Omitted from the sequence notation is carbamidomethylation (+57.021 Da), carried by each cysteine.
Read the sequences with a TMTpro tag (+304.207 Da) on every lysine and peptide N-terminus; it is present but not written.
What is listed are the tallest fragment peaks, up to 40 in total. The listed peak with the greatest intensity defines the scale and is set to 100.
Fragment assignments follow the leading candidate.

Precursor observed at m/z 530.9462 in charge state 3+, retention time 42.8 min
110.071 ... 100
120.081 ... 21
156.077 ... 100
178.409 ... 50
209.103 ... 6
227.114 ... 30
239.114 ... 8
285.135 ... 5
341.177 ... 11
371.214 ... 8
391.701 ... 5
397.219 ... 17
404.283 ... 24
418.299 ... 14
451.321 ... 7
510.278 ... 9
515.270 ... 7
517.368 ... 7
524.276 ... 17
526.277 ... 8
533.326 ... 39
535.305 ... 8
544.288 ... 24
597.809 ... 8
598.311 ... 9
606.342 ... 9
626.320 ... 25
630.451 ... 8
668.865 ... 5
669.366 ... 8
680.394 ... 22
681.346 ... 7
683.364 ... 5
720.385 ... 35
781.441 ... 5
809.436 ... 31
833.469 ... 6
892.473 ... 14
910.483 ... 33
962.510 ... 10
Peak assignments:
156.077: y1+ +H
227.114: y2+ +A
397.219: y4+ +GI
544.288: y5+ +F
681.346: y6+ +H
341.177: y6++
391.701: y7++ +T
404.283: b1+ +V
533.326: b2+ +E
680.394: b3+ +F
809.436: b4+ +E
910.483: b5+ +T
524.276: b6++ +H
597.809: b7++ +F
626.320: b8++ +G
209.103: y2-H2O+
892.473: b5-H2O+
515.270: b6-H2O++
781.441: a4+
239.114: int TH
285.135: int HF
110.071: imm(H)
120.081: imm(F)
598.311: b7++ M+1
Putative peptide: VEFETHFGIAH (confidence 99%)
Modified residues: only the fixed ones | Elemental formula: C68[13C]7H108N16[15N]2O20 | Monoisotopic mass: 1589.8163 Da | Matched intensity: 74% | Bonds covered: 10 of 10 | From protein: Glutamine--fructose-6-phosphate aminotransferase [isomerizing] 2 (GFPT2, O94808) | Organism: Homo sapiens | Peptide ends: one end was not made by the enzyme

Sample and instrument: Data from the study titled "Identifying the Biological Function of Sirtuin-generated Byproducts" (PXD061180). The sample comes from Homo sapiens. Proteins were cut into peptides with trypsin. Instrument: Orbitrap Fusion Lumos, HCD.